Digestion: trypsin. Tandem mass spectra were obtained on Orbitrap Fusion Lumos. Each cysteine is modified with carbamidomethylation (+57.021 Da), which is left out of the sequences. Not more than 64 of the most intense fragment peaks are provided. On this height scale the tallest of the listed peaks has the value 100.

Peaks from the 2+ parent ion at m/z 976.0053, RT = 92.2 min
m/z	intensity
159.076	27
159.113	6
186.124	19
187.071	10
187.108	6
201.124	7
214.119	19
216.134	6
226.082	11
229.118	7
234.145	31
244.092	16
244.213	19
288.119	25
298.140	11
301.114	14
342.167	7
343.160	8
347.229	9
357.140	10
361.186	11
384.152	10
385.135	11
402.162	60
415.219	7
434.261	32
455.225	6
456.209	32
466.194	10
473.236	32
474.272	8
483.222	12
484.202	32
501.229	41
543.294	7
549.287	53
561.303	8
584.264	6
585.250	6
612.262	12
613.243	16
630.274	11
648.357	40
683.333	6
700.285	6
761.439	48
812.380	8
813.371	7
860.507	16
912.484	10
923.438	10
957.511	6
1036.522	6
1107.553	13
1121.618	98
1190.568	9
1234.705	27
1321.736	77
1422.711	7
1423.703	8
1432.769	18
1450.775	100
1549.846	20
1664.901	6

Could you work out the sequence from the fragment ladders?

Precursor m/z = 976.0053, charge = 2+, neutral mass = 1949.996 Da.

y ladder from the C-terminus, baseline water + proton = 19.018:
y2 234.145: +215.127 = possibly K + S
y3 347.229: +113.084 = L/I
y4 434.261: +87.032 = S
y5 549.287: +115.026 = D
y6 648.357: +99.070 = V
y7 761.439: +113.082 = L/I
y8 860.507: +99.068 = V
y10 1121.618: +261.111 = possibly F + N
y11 1234.705: +113.087 = L/I
y12 1321.736: +87.031 = S
y13 1450.775: +129.039 = E
y14 1549.846: +99.071 = V
Interval from the last y ion to the full peptide (MH+): 401.16 = a gap, not read here

b series, N-terminal residue first, counted from a proton (1.007):
b2 159.076: +158.069 = possibly A + S, or G + T
b3 288.119: +129.043 = E
b4 402.162: +114.043 = N
b5 501.229: +99.067 = V
b6 630.274: +129.045 = E
b 1190.568: +560.294 = a gap, not read here

Result: [gap 158.069]ENVESL[gap 261.111]VLVDSL[gap 215.127], incomplete where a mass is shown. I and L are not distinguished.

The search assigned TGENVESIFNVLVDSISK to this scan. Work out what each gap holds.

158.069 Da is TG, whose residues add up to 158.069.
261.111 Da is FN, whose residues add up to 261.111.
215.127 Da is SK, whose residues add up to 215.127.
Total: 1949.995 Da calculated, 1949.996 Da from the precursor.

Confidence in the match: confident, 99%
Fragment annotation:
y2+: 234.145
y3+: 347.229
y4+: 434.261
y5+: 549.287
y6+: 648.357
y7+: 761.439
y8+: 860.507
y10+: 1121.618
y11+: 1234.705
y12+: 1321.736
y13+: 1450.775
y14+: 1549.846
b2+: 159.076
b3+: 288.119
b4+: 402.162
b5+: 501.229
b6+: 630.274
b11+: 1190.568
y2-H2O+: 216.134
y13-H2O+: 1432.769
b4-H2O+: 384.152
b4-NH3+: 385.135
b5-H2O+: 483.222
b5-NH3+: 484.202
b6-H2O+: 612.262
b6-NH3+: 613.243
b7-NH3+: 700.285
b8-H2O+: 812.380
a5+: 473.236
int(NV-CO): 186.124
int(GE): 187.071
int(SI): 201.124
int(NV): 214.119
int(EN-H2O): 226.082
int(VE): 229.118
int(EN): 244.092
int(GEN): 301.114
int(ENV): 343.160
int(FNV): 361.186
int(IFNV): 474.272
Likely interfering peptide: SVLDLTDVAIAWGTEFGR, 2+, precursor 975.50. Ions: b2+ 187.108, b4+ 415.219, y8+ 923.438, y9+ 1036.522, y10+ 1107.553